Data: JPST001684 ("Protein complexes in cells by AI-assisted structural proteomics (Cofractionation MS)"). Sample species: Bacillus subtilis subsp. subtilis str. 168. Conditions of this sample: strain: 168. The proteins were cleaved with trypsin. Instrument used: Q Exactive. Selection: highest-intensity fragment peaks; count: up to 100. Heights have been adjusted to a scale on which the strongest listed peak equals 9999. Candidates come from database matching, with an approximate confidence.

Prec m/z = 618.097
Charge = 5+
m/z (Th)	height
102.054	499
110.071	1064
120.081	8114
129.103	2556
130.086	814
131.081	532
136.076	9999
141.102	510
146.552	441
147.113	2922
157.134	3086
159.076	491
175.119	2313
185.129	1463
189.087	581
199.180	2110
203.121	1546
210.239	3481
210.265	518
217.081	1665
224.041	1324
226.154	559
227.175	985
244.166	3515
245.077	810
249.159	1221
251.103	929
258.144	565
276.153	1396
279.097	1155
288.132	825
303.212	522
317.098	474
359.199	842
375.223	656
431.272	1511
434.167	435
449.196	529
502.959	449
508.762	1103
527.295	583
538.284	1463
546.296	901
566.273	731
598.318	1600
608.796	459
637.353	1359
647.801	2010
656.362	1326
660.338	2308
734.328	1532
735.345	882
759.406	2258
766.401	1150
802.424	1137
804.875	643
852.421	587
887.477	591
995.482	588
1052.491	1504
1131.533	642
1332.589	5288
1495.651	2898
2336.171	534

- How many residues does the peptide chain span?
  The peptide is 26 residues long.

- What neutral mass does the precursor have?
  The expression (m/z − 1.00728) × 5 evaluates to 3085.449 Da.

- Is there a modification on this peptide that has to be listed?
  Modifications to report: none.

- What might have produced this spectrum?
  IINQSNHHSEGDYIALYDEQVNDQKR
How sure: 99%

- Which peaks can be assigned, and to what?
  imm(E) 102.054; imm(H) 110.071; imm(Y) 136.076; y1 175.119; a2 199.180; b2 227.175; y2 303.212; y3 431.272; y8 2+ 508.762; y4 546.296; y9 2+ 566.273; y10 2+ 647.801; y5 660.338; y6 759.406; b14 2+ 804.875; y7 887.477; y9 1131.533; b12 1332.589; b13 1495.651

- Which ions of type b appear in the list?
  b2, b12, b13 and b14.